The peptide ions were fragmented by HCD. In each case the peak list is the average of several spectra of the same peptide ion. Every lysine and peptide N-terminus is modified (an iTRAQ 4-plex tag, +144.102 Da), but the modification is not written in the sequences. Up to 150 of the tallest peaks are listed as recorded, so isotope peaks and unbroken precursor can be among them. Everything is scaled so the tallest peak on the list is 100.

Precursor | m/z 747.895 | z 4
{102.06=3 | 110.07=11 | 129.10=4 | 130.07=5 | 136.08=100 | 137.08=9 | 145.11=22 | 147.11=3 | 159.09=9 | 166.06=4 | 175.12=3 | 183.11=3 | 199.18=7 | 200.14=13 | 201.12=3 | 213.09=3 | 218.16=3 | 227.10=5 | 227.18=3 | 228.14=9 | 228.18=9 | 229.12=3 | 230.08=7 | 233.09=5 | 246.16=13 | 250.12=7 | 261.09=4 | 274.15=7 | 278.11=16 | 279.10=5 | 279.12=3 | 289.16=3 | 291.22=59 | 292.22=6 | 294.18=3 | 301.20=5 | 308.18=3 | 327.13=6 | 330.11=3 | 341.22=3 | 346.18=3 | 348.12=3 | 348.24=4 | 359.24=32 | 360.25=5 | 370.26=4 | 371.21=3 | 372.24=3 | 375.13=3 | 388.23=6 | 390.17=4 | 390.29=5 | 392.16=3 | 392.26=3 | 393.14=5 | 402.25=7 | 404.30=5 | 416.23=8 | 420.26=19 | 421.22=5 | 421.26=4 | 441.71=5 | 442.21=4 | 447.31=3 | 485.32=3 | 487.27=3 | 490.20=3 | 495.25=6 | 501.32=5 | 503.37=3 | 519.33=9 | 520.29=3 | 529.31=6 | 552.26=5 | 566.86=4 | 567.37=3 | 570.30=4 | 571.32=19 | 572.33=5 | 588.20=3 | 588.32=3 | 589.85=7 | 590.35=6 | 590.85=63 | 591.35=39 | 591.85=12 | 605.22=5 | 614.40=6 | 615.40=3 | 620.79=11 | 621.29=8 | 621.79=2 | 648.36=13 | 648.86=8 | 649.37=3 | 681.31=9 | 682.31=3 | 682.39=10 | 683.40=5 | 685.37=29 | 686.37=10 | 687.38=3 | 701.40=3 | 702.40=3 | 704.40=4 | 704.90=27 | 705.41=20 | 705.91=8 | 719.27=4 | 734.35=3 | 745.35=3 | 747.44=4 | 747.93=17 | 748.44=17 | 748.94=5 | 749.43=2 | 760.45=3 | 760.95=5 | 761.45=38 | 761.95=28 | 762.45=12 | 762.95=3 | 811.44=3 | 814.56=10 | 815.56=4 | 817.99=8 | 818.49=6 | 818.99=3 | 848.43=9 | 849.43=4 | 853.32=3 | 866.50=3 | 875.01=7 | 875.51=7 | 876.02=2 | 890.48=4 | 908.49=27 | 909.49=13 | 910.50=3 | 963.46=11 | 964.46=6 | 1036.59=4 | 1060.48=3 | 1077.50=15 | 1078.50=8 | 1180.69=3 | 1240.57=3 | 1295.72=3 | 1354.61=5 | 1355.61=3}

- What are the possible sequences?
  TLPDNYDNYNILIDKPEYVEK
Posterior probability: 99%

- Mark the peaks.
  102.06 (immonium E) | 136.08 (immonium Y) | 137.08 (immonium Y 13C) | 145.11 (tag ion) | 199.18 (internal IL-CO) | 200.14 (internal NI-CO) | 201.12 (internal ID-CO) | 213.09 (internal PD) | 218.16 (a1) | 227.10 (internal PE) | 227.18 (internal IL) | 228.14 (internal NI) | 229.12 (internal ID) | 230.08 (internal DN) | 246.16 (b1) | 250.12 (internal NY-CO) | 278.11 (internal NY) | 279.10 (internal YD) | 279.12 (internal NY 13C) | 291.22 (y1) | 292.22 (y1 13C) | 327.13 (internal PDN) | 341.22 (internal NIL) | 359.24 (b2) | 360.25 (b2 13C) | 370.26 (internal KP) | 388.23 (internal DK) | 390.17 (internal PEY) | 392.16 (internal NYN) | 393.14 (internal DNY) | 402.25 (y2-H2O) | 420.26 (y2) | 421.26 (y2 13C) | 490.20 (internal PDNY) | 501.32 (y3-H2O) | 519.33 (y3) | 571.32 (b4) | 572.33 (b4 13C) | 590.85 (y7 2+) | 591.35 (y7 2+ 13C) | 591.85 (y7 2+ 13C2) | 605.22 (internal PDNYD) | 614.40 (internal LIDK) | 615.40 (internal LIDK 13C) | 648.36 (y8 2+) | 648.86 (y8 2+ 13C) | 649.37 (y8 2+ 13C2) | 682.39 (y4) | 683.40 (y4 13C) | 685.37 (b5) | 686.37 (b5 13C) | 687.38 (b5 13C2) | 704.90 (y9 2+) | 705.41 (y9 2+ 13C) | 705.91 (y9 2+ 13C2) | 719.27 (internal PDNYDN) | 761.45 (y10 2+) | 761.95 (y10 2+ 13C) | 762.45 (y10 2+ 13C2) | 762.95 (y10 2+ 13C3) | 811.44 (y5) | 817.99 (y11 2+) | 818.49 (y11 2+ 13C) | 818.99 (y11 2+ 13C2) | 848.43 (b6) | 849.43 (b6 13C) | 866.50 (y12-NH3 2+) | 875.01 (y12 2+) | 875.51 (y12 2+ 13C) | 876.02 (y12 2+ 13C2) | 890.48 (y6-H2O) | 908.49 (y6) | 909.49 (y6 13C) | 910.50 (y6 13C2) | 963.46 (b7) | 964.46 (b7 13C) | 1060.48 (b8-NH3) | 1077.50 (b8) | 1078.50 (b8 13C) | 1180.69 (y7) | 1240.57 (b9) | 1295.72 (y8) | 1354.61 (b10) | 1355.61 (b10 13C)

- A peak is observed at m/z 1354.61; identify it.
  You are looking at b10 at m/z 1354.61, which corresponds to the first 10 residues (TLPDNYDNYN), charge 1+.